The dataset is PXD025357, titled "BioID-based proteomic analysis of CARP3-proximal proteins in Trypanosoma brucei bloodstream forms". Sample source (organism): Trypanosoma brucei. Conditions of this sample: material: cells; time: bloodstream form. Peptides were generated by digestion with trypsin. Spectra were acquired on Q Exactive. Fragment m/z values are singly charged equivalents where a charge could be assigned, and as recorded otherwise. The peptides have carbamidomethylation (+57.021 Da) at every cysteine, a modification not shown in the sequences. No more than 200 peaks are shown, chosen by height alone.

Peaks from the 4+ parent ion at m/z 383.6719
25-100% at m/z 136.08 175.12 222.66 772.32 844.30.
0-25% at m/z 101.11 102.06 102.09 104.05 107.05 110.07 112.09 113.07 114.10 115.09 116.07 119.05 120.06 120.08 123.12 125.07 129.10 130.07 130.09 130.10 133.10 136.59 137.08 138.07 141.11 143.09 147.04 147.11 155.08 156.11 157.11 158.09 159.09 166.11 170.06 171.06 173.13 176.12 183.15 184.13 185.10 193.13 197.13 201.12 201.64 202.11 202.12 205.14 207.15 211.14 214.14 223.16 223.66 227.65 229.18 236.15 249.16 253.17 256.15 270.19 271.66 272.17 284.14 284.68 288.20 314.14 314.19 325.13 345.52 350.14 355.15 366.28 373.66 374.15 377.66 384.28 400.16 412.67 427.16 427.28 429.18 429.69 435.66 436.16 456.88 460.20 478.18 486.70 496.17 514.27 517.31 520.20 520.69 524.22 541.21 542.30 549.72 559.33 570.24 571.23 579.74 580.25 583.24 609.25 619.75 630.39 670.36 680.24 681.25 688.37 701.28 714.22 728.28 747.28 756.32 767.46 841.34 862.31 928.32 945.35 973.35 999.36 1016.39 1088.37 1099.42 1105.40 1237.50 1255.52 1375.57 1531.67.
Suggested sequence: YLPWMDEDIRR, carrying a calcium ion in place of two protons (+37.947 Da) at an undetermined site
Match confidence: 0.90
Protein: Sodium stibogluconate resistance protein (Tb07.27E10.660, Q57ZF5); Neutral mass: 1530.658 Da
Matched peaks: 102.06 [immonium E], 104.05 [immonium M], 112.09 [immonium R-NH3], 136.08 [immonium Y], 137.08 [immonium Y 13C], 157.11 [y1-H2O], 158.09 [y1-NH3], 159.09 [immonium W], 166.11 [y2²⁺], 175.12 [y1], 176.12 [y1 13C], 183.15 [int(LP-CO)], 211.14 [int(LP)], 214.14 [y3-NH3²⁺], 222.66 [y3²⁺], 223.16 [y3²⁺ 13C], 223.66 [y3²⁺ 13C2], 249.16 [a2], 256.15 [int(PW-CO)], 270.19 [int(IR)], 271.66 [y4-NH3²⁺], 284.14 [int(PW)], 314.19 [y2-NH3], 412.67 [y6-NH3²⁺], 427.28 [y3-NH3], 456.88 [y10³⁺], 486.70 [y7²⁺], 542.30 [y4-NH3], 559.33 [y4], 571.23 [y8-NH3²⁺], 579.74 [y8²⁺], 619.75 [y9-NH3²⁺], 670.36 [y5-H2O], 688.37 [y5], 841.34 [y6], 844.30 [b6], 945.35 [a7], 973.35 [b7], 1088.37 [b8], 1255.52 [y9], 1531.67 [prec]